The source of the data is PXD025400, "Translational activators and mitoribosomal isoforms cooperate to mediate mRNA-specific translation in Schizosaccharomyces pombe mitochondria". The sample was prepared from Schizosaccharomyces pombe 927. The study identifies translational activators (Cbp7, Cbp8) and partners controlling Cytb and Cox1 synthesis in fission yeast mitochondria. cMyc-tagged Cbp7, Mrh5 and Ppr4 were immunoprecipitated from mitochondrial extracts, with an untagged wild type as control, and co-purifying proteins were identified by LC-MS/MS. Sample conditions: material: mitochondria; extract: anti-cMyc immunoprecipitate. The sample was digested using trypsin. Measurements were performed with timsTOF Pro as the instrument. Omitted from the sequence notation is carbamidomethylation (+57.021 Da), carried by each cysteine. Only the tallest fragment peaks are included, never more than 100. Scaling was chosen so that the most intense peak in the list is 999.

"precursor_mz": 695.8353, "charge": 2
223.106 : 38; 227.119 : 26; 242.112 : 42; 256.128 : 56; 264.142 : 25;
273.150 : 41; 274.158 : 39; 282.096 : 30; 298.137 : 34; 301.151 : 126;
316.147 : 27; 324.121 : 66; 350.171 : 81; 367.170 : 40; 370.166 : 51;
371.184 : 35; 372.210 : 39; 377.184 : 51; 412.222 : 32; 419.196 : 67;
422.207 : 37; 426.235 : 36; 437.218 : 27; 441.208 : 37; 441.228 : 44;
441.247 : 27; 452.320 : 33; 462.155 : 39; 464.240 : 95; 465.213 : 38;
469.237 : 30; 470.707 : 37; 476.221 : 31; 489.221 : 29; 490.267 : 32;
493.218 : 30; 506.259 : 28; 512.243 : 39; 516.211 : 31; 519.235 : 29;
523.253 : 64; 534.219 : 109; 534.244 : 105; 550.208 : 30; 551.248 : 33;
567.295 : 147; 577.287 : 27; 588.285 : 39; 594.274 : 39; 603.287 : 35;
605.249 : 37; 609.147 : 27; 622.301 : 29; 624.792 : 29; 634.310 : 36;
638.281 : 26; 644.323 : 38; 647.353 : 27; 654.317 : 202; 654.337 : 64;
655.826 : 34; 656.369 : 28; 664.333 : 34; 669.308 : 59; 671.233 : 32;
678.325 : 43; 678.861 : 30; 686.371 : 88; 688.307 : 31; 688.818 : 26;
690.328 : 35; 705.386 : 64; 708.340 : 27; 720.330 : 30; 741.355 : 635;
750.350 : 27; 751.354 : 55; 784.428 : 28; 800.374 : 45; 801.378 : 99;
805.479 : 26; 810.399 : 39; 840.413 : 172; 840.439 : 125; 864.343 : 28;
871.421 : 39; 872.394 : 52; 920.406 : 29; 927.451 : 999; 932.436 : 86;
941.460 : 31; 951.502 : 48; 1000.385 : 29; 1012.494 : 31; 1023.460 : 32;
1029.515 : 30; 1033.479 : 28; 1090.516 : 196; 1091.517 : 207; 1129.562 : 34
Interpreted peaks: b3 (301.151), VYS internal (350.171), y7++ (371.184), NVY internal (377.184), a5 (523.253), b5-NH3 (534.219), b5 (551.248), y5 (567.295), y6 (654.317), b7-NH3 (720.330), y7 (741.355), y8 (840.413), y9 (927.451), y10 (1090.516), y10 isotope (1091.517)
Interpretation: SNVYSVSSSSFAR
How sure: very high
Explained intensity: 47%
Bonds covered: 6 of 12
From protein: Uncharacterized protein C553.06 (SPCC553.06, O74943)
Position in protein: 215-227
Observed mass: 1389.656 Da
Order not fixed by the main ion series: S1-V3, S9-R13